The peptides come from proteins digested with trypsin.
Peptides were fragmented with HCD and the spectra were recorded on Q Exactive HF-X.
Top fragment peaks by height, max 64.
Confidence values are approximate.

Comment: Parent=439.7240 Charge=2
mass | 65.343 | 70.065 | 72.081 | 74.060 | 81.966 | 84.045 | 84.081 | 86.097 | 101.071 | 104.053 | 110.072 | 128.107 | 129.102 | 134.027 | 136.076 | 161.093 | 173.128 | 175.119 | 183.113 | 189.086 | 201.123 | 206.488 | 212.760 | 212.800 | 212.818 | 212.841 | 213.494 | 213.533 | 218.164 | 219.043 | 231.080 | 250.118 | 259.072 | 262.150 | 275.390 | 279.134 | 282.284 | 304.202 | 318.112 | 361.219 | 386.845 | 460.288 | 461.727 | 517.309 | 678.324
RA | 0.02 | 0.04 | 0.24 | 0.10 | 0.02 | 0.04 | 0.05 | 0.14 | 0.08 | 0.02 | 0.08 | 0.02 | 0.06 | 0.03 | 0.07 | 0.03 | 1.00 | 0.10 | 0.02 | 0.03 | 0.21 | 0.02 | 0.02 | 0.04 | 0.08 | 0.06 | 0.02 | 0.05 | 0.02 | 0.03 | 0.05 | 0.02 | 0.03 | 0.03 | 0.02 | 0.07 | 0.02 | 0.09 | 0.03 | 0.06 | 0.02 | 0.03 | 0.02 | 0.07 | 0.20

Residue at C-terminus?
R = arginine.

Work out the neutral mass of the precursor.
A neutral mass of 877.433 Da follows from (m/z − 1.00728) × 2.

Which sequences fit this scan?
TVC[Carboxymethyl]GVVSR 0.99

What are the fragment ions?
- immonium V, 72.081
- a1, 74.060
- a2, 173.128
- y1, 175.119
- b2-H2O, 183.113
- b2, 201.123
- internal C[Carboxymethyl]G, 219.043
- y2, 262.150
- internal VC[Carboxymethyl]G, 318.112
- y3, 361.219
- y4, 460.288
- y5, 517.309
- y6, 678.324